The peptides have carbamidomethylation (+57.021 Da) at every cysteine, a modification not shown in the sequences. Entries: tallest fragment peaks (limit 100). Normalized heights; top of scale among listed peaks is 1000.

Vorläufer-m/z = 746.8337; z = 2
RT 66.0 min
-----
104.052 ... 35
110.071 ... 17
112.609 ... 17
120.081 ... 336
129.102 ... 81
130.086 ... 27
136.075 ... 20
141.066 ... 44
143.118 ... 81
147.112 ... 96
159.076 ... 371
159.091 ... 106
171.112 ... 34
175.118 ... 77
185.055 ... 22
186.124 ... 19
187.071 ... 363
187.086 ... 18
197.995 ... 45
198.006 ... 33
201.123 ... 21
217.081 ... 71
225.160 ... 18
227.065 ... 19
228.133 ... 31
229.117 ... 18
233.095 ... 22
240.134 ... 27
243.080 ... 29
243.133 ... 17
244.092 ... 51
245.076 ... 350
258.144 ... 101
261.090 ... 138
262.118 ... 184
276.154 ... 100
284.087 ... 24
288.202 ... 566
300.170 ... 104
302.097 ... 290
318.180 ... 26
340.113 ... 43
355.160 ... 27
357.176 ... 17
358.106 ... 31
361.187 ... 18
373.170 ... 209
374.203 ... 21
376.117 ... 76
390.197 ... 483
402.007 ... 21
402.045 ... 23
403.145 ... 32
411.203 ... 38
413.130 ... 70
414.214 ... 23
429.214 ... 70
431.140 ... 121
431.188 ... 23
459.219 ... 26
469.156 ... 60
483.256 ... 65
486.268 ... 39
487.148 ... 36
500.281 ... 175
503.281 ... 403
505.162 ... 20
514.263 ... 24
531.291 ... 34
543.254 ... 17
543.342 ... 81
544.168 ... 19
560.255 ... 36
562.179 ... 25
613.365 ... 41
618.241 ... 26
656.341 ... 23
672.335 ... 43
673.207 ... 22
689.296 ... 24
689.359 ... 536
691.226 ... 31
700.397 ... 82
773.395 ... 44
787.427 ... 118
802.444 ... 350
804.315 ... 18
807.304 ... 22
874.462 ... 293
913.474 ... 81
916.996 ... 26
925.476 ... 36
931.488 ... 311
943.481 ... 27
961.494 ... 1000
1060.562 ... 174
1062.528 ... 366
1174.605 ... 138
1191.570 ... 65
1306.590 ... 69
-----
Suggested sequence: DADEMELWINEK
Chance of being right: 0.99
Calculated monoisotopic mass: 1491.6552 Da
Mass error: -1.5 ppm
Backbone bonds with an ion: 10 of 11
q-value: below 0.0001
From protein: Spectrin alpha chain (A0A5K4F8H0)
Neutral mass: 1491.653 Da
Fragment ions: M immonium (104.052), y1-H2O (129.102), y1-NH3 (130.086), y1 (147.112), a2 (159.076), W immonium (159.091), b2 (187.071), internal DE-CO (217.081), internal DE-H2O (227.065), internal IN (228.133), internal EM-CO (233.095), internal EM-H2O (243.080), internal EL (243.133), internal NE (244.092), internal DE (245.076), y2-H2O (258.144), internal EM (261.090), y2 (276.154), b3-H2O (284.087), internal LW (300.170), b3 (302.097), internal INE (357.176), internal DEM-H2O (358.106), y3-NH3 (373.170), internal DEM (376.117), y3 (390.197), a4 (403.145), internal ELW-H2O (411.203), b4-H2O (413.130), internal WIN (414.214), internal ELW (429.214), b4 (431.140), y4 (503.281), internal DEME (505.162), internal WINE (543.254), b5-H2O (544.168), internal MELW (560.255), b5 (562.179), y5-NH3 (672.335), b6-H2O (673.207), y5 (689.359), b6 (691.226), y6 (802.444), y7-H2O (913.474), y7 (931.488), y8 (1062.528), y9 (1191.570), y10 (1306.590)
Further peaks fit a co-eluting peptide: GLFNVSSSSLPDLR (2+), giving b2 (171.112), y1 (175.118), y2 (288.202), b3 (318.180), y4 (500.281), b5 (531.291), y5 (613.365), y6 (700.397), y7 (787.427), y8 (874.462), y9 (961.494), y10 (1060.562), y11 (1174.605)

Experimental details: The sample comes from Schistosoma mansoni. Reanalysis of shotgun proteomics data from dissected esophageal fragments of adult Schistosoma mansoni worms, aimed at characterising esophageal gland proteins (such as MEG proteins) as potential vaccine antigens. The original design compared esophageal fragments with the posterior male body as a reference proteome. Sample conditions: material: esophageal fragment of adult worm; time: adult, 45 days after mouse infection. The proteins were cleaved with trypsin. Instrument: Q Exactive HF.